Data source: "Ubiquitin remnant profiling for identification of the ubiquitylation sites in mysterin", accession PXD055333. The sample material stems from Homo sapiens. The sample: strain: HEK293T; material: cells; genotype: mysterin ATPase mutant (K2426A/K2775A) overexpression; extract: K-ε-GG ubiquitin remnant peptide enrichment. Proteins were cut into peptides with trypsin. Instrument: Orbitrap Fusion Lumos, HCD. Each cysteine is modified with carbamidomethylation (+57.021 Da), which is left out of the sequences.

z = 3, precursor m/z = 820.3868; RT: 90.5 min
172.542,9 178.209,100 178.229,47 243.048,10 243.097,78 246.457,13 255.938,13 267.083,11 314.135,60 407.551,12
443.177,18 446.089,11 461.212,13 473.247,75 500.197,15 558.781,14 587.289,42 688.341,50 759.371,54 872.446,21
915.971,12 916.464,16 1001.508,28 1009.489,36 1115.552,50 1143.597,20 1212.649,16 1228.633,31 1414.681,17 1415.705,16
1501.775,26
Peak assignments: y4 473.247, y5 +N 587.289, y6 +T 688.341, y7 +A 759.371, y8 +K[+114.0429] 1001.508, y9 +N 1115.552, y10 +L 1228.633, y12 +SW 1501.775, y14++ +LE 872.446, y15++ +S 915.971, b2 +[+42.0106]-AE 243.097, b3 +A 314.135, b4 +E 443.177, b5 +G 500.197, y15++ 13C 916.464
First choice: [+42.0106]-AEAEGESLESWLNK[+114.0429]ATNPSNR
Confidence: 99%
Mods: acetylation on the N-terminus and a diglycine remnant of ubiquitin on K14
Chemical formula: C102H159N31O40
Monoisotopic mass: 2458.1361 Da
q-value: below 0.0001
Observed mass: 2458.139 Da